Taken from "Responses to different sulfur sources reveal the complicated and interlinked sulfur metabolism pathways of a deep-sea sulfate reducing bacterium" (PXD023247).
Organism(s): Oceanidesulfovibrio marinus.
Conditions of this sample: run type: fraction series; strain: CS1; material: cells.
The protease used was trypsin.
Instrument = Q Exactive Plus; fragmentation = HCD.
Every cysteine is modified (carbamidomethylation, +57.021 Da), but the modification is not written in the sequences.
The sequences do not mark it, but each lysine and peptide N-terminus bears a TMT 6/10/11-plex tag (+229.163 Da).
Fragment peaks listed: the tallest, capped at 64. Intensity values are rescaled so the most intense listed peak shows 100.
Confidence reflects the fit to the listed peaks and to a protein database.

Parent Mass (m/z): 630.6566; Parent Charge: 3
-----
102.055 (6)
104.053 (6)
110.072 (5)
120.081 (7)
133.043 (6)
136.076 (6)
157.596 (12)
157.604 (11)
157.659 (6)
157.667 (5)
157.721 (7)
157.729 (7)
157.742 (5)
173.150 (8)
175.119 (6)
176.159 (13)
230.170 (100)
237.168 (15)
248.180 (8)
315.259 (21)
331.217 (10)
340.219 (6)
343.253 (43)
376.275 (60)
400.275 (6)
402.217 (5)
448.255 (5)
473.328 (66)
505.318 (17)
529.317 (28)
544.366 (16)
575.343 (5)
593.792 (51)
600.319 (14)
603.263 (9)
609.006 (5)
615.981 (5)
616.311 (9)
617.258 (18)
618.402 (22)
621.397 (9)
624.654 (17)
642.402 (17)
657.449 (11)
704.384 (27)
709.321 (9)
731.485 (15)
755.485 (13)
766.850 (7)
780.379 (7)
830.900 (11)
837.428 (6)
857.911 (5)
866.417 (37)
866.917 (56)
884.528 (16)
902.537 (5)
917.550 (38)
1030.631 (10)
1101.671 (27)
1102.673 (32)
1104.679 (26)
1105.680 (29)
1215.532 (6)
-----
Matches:
1) TMLEMCSEIAPK with a sodium ion in place of a proton (+21.982 Da) (unlocalised) (confidence 0.90)
Source protein: cytochrome-c3 hydrogenase (DQK91_07030, A0A6P1ZIM3)
Protein positions: 141-152
Fragment annotation:
102.055 E immonium
104.053 M immonium
133.043 C(cam) immonium
230.170 whole tag
237.168 y2²⁺
331.217 b1
376.275 y1
448.255 y6²⁺
473.328 y2
544.366 y3
575.343 b3
593.792 y8²⁺
624.654 precursor-H2O³⁺
657.449 y4
704.384 b4
780.379 y11²⁺